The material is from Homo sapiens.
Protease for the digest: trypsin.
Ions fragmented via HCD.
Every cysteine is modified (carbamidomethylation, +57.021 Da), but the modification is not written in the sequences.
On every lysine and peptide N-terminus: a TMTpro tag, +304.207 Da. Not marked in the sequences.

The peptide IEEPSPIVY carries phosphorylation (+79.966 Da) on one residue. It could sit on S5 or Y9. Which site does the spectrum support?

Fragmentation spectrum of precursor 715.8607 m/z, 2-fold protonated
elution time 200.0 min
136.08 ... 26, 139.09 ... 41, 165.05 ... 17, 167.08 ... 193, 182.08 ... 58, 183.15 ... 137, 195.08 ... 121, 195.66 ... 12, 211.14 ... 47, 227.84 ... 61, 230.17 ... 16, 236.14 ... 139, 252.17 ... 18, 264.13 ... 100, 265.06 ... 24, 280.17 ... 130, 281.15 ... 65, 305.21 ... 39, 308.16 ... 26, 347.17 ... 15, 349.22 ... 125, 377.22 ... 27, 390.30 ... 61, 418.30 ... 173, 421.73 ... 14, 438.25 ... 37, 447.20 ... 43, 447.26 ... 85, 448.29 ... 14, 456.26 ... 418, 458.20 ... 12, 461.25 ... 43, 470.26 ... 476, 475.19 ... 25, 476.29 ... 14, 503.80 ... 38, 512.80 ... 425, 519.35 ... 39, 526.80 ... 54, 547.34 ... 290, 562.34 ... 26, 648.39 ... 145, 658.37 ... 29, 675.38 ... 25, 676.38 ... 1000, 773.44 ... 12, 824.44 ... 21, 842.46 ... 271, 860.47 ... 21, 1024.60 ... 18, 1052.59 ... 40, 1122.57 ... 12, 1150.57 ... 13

Position of the modification: S5. Written out: IEEPS(ph)PIVY. Supporting ion data: y1 at 182.08, y2 at 281.15 and b7 at 1150.57. Fit: S5, not Y9.

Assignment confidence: 0.99
Annotation: 182.08 is y1 | 281.15 is y2 | 418.30 is b1 | 547.34 is b2 | 676.38 is b3 | 773.44 is b4 | 1150.57 is b7 | 658.37 is b3-H2O | 842.46 is b5-H3PO4 | 1052.59 is b7-H3PO4 | 390.30 is a1 | 519.35 is a2 | 648.39 is a3 | 1122.57 is a7 | 183.15 is internal PI-CO | 211.14 is internal PI | 265.06 is internal PS(ph) | 475.19 is internal PS(ph)PI | 136.08 is imm(Y) | 305.21 is whole tag